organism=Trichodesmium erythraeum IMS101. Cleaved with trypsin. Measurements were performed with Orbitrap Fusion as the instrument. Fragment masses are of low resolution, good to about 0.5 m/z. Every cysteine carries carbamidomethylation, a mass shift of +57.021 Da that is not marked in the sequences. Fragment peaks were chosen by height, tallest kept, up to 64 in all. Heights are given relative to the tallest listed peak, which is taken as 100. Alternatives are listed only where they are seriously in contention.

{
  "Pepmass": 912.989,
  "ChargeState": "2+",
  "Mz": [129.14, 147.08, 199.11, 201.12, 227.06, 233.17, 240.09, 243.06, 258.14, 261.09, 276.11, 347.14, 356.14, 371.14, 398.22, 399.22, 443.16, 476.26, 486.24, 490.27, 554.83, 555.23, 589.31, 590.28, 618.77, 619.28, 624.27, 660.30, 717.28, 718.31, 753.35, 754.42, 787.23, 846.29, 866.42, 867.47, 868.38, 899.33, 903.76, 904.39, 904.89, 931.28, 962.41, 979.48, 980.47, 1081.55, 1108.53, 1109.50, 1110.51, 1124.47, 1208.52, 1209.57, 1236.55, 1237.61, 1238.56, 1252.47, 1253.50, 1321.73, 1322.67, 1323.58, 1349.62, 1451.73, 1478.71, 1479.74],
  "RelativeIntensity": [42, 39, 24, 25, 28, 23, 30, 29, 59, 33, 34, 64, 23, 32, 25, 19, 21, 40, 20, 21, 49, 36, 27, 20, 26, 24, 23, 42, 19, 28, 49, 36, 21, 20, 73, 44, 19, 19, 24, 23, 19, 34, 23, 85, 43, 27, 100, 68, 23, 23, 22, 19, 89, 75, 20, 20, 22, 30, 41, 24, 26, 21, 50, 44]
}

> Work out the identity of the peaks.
[(129.14, "b2 or y1-H2O"), (147.08, "y1"), (258.14, "y2-H2O"), (276.11, "y2"), (347.14, "y3"), (398.22, "b4"), (476.26, "y4"), (490.27, "b9++"), (554.83, "b10++"), (589.31, "y5"), (618.77, "b11++"), (624.27, "b6"), (717.28, "y6"), (753.35, "b7"), (846.29, "y7"), (866.42, "b8"), (867.47, "b8 iso1"), (903.76, "p-H2O++"), (962.41, "b9-NH3"), (979.48, "b9"), (980.47, "b9 iso1"), (1108.53, "b10"), (1109.50, "b10 iso1"), (1236.55, "b11"), (1237.61, "b11 iso1"), (1349.62, "b12"), (1478.71, "b13"), (1479.74, "b13 iso1")]

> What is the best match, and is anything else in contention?
AGLRPEEILEQIEAEK [0.99]

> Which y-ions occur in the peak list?
y1, y2, y3, y4, y5, y6 and y7.

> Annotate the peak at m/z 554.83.
The peak at m/z 554.83 is b10++: the first 10 residues (AGLRPEEILE), charge 2+.